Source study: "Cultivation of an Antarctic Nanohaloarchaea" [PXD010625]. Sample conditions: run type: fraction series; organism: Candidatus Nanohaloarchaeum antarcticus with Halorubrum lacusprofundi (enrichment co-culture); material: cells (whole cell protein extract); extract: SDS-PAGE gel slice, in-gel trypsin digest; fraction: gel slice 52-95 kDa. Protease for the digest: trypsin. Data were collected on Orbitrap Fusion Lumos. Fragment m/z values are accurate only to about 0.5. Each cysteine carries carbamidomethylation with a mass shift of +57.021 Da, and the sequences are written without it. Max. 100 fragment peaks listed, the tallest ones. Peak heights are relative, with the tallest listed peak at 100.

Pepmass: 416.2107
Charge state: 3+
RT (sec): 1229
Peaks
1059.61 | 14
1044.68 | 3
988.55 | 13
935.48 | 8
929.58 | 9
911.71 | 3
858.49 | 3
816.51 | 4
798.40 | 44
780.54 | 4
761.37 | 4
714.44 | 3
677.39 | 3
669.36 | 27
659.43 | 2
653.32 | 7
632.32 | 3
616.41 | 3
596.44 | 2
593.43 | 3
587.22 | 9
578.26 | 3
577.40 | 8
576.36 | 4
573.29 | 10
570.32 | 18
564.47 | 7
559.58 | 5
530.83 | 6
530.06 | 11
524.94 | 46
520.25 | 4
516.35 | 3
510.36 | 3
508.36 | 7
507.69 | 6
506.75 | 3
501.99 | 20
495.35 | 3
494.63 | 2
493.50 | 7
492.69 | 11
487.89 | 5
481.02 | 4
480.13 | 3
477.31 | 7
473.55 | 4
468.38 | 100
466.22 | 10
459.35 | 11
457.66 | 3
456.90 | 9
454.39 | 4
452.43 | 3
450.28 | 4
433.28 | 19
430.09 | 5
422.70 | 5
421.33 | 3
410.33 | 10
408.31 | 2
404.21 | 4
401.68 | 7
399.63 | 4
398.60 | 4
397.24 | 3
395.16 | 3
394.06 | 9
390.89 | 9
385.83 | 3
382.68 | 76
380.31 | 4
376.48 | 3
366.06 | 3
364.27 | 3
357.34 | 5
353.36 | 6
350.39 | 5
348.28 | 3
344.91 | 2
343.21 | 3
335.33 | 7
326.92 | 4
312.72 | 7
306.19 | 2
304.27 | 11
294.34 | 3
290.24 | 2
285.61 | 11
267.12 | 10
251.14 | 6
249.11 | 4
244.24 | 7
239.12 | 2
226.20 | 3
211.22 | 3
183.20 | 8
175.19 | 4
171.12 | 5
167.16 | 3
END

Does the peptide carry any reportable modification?
No reportable modification.

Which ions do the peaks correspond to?
y1	175.19
y2	304.27
y3	433.28
y4	570.32
y4++	285.61
y5	669.36
y6	798.40
y6+++	267.12
y7	935.48
y7++	468.38
y8++	524.94
y9++	573.29
y9+++	382.68
b6	677.39
y6-H2O++	390.89
y7-H2O++	459.35
a2	171.12
prec-H2O+++	410.33

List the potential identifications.
TPLHEVHEER (99%)

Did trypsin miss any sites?
Zero missed sites.

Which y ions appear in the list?
y1, y2, y3, y4, y5, y6, y7, y8 and y9.

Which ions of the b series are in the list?
b6.